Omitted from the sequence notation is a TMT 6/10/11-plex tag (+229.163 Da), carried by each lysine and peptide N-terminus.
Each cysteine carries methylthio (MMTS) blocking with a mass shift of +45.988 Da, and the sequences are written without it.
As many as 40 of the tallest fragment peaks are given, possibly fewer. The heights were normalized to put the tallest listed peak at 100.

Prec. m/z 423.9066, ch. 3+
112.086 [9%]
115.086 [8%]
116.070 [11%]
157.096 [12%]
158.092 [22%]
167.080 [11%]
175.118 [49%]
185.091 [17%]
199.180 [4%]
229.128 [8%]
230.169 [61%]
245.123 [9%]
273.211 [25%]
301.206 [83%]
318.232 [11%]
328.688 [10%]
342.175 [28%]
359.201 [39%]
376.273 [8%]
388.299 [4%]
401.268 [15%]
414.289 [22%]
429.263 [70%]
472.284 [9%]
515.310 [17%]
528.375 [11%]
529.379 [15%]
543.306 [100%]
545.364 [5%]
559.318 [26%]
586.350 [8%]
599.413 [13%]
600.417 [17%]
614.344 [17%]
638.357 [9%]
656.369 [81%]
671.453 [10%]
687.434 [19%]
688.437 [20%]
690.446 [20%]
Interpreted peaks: 175.118 -> y1 | 359.201 -> y3 | 472.284 -> y4 | 559.318 -> y5 | 656.369 -> y6 | 328.688 -> y6 2+ | 301.206 -> b1 | 429.263 -> b2 | 543.306 -> b3 | 614.344 -> b4 | 158.092 -> y1-NH3 | 245.123 -> y2-NH3 | 342.175 -> y3-NH3 | 638.357 -> y6-H2O | 273.211 -> a1 | 401.268 -> a2 | 515.310 -> a3 | 586.350 -> a4 | 157.096 -> internal PS-CO | 167.080 -> internal PS-H2O | 185.091 -> internal PS | 112.086 -> R-NH3 immonium | 230.169 -> intact tag
Proposed sequence: AQNAPSLPSR, 0.99
Mods: only the fixed ones
Mass error: -4.7 ppm
Order not shown by the fragments: P8-S9

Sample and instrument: The study covers Mus musculus and Rattus norvegicus. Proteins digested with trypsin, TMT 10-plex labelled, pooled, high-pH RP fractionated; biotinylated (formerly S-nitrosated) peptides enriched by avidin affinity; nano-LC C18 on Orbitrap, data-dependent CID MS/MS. Protein digestion was performed with trypsin. The measurements were made on Q Exactive HF.